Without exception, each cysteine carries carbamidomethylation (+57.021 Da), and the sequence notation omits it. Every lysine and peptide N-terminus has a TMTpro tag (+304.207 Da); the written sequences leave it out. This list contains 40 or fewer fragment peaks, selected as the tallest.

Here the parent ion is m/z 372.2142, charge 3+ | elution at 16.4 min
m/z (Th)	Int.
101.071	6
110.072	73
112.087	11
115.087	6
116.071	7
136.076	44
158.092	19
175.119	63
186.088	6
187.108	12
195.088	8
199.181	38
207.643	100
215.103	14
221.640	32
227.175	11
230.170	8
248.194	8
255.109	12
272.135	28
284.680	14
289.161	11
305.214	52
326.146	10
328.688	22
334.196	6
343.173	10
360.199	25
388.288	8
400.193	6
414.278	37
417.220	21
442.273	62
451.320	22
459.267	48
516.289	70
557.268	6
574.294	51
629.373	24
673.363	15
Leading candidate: HVDVANR
Confidence in the match: high, 99%
Alternative assignments: nothing close
Modifications: only the fixed ones
Elemental formula: C41[13C]7H80N14[15N]2O14
Monoisotopic mass: 1113.6215 Da
Mass error: -0.7 ppm
Share of listed intensity explained: 58%
Bond coverage: 6 of 6
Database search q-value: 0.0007
From protein: UBP1-associated protein 2A (UBA2A, Q9LES2)
Measured neutral mass: 1113.621 Da
Order not shown by the fragments: none
Fragment assignments: H immonium (110.072) | y1 (175.119) | b1 (442.273) | cleaved tag (305.214) | y5 (574.294) | y4 (459.267) | a1 (414.278) | b1++ (221.640) | y2-NH3 (272.135) | y3 (360.199) | b3++ (328.688) | y1-NH3 (158.092) | y6 (673.363) | int VD (215.103) | int VD-CO (187.108) | R-NH3 immonium (112.087) | y2 (289.161) | y3-NH3 (343.173) | int AN (186.088) | y5-NH3 (557.268)

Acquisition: organism=Arabidopsis thaliana. The sample: material: seedlings; medium: MS solid medium. Digestion: trypsin. Spectra were recorded on Q Exactive HF using HCD fragmentation.